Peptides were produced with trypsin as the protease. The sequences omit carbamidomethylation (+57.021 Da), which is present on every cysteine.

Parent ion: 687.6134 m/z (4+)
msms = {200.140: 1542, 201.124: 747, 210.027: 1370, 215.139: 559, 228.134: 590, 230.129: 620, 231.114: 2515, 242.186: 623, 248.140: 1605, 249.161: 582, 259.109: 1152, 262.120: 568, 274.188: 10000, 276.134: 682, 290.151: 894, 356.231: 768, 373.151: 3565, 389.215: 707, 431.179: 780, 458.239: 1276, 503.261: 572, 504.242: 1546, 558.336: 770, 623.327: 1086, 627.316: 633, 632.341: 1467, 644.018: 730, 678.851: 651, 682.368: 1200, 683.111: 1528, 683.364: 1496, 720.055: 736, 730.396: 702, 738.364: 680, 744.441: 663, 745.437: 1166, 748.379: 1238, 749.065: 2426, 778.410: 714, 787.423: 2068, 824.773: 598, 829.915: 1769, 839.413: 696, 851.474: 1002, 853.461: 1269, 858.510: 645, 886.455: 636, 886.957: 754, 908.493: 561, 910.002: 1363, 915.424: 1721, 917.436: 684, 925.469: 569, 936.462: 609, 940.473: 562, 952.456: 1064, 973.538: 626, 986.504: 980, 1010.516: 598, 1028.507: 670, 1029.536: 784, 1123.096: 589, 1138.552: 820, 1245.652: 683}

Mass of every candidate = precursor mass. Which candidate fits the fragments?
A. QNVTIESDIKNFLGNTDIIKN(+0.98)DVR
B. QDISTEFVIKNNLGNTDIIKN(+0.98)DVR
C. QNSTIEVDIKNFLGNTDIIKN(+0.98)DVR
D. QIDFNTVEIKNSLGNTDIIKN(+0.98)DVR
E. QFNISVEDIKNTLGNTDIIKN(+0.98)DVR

Chosen: E (QFNISVEDIKNTLGNTDIIKN(+0.98)DVR). Matched b and y ions stand at 8 for A, 8 for B, 8 for C, 9 for D and 18 for E.

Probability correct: 0.99
Peak labels: 200.140 int NI-CO, 201.124 int IS, 215.139 int TL, 228.134 int NI, 242.186 int IK, 248.140 a2, 259.109 b2-NH3, 262.120 int FN, 274.188 y2, 276.134 b2, 356.231 int IKN, 373.151 b3-NH3, 389.215 y3, 431.179 int SVED, 503.261 b4, 504.242 y4, 623.327 y11(2+), 632.341 y5, 644.018 y17(3+), 683.111 p-H2O(4+), 683.364 p-NH3(4+), 720.055 y19(3+), 730.396 y13(2+), 749.065 y20(3+), 778.410 y14-H2O(2+), 787.423 y14(2+), 824.773 y22(3+), 851.474 y15(2+), 858.510 y7, 915.424 b8-H2O, 936.462 b17-H2O(2+), 973.538 y8, 1028.507 b9-H2O, 1123.096 y20(2+), 1245.652 y11